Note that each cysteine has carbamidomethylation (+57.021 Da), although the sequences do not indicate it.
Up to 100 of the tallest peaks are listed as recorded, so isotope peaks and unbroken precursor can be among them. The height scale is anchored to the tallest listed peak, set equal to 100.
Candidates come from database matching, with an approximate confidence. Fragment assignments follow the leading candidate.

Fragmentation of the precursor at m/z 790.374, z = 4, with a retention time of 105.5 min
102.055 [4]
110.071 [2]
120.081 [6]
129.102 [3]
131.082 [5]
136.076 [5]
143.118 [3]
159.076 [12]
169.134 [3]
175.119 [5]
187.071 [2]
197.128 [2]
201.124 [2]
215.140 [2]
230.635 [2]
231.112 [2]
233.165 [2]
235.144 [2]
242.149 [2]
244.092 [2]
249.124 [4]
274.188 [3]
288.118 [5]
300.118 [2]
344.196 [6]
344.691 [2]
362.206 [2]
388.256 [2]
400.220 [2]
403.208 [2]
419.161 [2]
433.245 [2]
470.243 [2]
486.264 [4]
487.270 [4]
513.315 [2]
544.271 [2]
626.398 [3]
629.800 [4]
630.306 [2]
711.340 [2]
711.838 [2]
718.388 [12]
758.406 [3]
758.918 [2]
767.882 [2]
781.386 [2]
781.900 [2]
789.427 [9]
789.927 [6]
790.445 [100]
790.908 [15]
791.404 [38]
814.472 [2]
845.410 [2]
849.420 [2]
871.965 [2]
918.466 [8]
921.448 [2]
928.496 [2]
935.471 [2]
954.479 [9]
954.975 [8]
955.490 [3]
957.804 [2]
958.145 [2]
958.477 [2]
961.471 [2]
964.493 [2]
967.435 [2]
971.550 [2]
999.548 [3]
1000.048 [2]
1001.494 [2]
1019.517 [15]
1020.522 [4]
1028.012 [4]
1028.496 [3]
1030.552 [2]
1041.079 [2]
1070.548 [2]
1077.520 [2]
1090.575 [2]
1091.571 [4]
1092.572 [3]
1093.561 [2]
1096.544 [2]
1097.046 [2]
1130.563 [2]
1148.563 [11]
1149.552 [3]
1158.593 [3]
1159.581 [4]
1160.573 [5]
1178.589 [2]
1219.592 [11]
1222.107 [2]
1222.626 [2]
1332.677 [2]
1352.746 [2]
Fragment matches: y1 +R 175.119, y3^2+ +RE 230.635, y5^2+ +LD 344.691, y10^2+ 629.800, y11^2+ +Y 711.340, y12^2+ +L 767.882, y13^2+ +Y 849.420, y15^2+ +PL 954.479, y16^2+ +F 1028.012, y17^2+ +H 1096.544, y23^3+ 957.804, b2 +TG 159.076, b3 +E 288.118, b9 967.435, a2 131.082, imm(E) 102.055, imm(H) 110.071, imm(F) 120.081, imm(Y) 136.076, y10^2+ isotope 630.306, y11^2+ isotope 711.838, y15^2+ isotope 954.975, y23^3+ isotope 958.145, y23^3+ 2nd isotope 958.477, y17^2+ isotope 1097.046
Peptide call: TGESTIQSYHFPLYLYPTEQDLDRER, fairly high
Cleavages seen: 12 of 25
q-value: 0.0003
Species: Rhizobium johnstonii
Neutral mass: 3157.467 Da
Looks chimeric with: FTIAETEAPAFLDR (2+), giving b2 249.124, b3 362.206, b4 433.245, y6 718.388, y7 789.427, y8 918.466, y9 1019.517, y10 1148.563, y11 1219.592, y12 1332.677

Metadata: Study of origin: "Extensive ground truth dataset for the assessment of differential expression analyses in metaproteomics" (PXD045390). The digest was prepared with trypsin. Acquired on Orbitrap Exploris 480 with HCD.